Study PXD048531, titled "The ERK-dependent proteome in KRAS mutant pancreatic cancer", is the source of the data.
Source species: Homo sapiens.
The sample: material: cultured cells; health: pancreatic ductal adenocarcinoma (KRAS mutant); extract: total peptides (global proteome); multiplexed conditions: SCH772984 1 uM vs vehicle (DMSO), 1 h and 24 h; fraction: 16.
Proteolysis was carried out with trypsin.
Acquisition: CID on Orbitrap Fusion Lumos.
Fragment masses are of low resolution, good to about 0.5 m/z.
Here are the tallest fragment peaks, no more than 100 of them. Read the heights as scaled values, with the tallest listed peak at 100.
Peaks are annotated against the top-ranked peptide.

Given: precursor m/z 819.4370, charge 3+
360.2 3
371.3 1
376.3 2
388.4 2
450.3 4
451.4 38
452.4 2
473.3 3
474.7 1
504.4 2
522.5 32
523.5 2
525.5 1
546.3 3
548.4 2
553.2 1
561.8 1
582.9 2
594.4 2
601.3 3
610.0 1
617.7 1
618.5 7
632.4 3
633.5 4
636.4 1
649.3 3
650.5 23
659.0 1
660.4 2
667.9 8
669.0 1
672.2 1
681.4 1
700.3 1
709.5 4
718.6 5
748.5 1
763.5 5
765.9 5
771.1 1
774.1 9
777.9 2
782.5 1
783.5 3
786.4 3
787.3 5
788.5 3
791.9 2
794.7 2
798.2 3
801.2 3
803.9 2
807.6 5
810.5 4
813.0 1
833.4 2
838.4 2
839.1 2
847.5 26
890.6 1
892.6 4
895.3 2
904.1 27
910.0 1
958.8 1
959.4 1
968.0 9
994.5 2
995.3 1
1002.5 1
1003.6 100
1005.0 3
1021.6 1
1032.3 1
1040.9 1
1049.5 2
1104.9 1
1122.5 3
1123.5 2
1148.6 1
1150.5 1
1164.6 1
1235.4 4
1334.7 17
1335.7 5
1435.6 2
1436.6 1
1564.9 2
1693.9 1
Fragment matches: 451.4: y1, 522.5: y2, 650.5: y3, 763.5: y4, 892.6: y5, 1122.5: y7, 376.3: b1, 546.3: b3, 582.9: b8²⁺, 618.5: b9²⁺, 1334.7: b10, 667.9: b10²⁺, 718.6: b11²⁺, 1564.9: b12, 847.5: b13²⁺, 904.1: b14²⁺, 968.0: b15²⁺, 1003.6: b16²⁺, 504.4: y2-H2O, 633.5: y3-NH3, 709.5: b11-H2O²⁺, 774.1: b12-H2O²⁺, 452.4: y1 M+1, 523.5: y2 M+1, 1123.5: y7 M+1, 1335.7: b10 M+1
Assignment: (tmtpro)-AGINQNM(ox)DAVTEELQAK(tmtpro)
Assignment confidence: 0.99
PTMs: a TMTpro tag on the N-terminus, oxidation on M7 and a TMTpro tag on K17; Chemical formula: C91[13C]14H176N24[15N]4O36S; Theoretical neutral mass: 2455.2874 Da; From protein: Microtubule-actin cross-linking factor 1, isoforms 1/2/3/4/5 (MACF1, Q9UPN3); Precursor neutral mass: 2455.289 Da; Residues the ladder does not order: G2-I3, N4-D8